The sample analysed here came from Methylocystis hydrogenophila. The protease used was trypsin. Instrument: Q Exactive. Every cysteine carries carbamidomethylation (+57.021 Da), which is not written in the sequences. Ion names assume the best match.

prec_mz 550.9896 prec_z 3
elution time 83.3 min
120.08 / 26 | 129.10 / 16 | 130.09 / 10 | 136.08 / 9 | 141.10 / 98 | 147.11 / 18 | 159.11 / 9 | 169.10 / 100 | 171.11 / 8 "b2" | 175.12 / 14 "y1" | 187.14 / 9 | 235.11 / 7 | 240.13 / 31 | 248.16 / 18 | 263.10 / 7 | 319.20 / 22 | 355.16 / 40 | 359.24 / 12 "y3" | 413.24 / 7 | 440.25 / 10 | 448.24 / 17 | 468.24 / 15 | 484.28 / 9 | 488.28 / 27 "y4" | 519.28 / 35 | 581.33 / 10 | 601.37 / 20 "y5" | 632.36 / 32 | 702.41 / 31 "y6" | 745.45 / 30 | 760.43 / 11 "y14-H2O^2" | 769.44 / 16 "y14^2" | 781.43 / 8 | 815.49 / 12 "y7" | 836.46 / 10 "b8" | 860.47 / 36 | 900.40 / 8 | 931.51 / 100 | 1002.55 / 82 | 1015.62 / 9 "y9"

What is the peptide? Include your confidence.
LGTINHSLLTLEALR
Reliability: confident, 99%

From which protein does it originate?
ATP-dependent dethiobiotin synthetase BioD (bioD, A0A9W6GRA3, Methylocystis echinoides), residues 134 to 148; number of other genes with the same peptide: 1.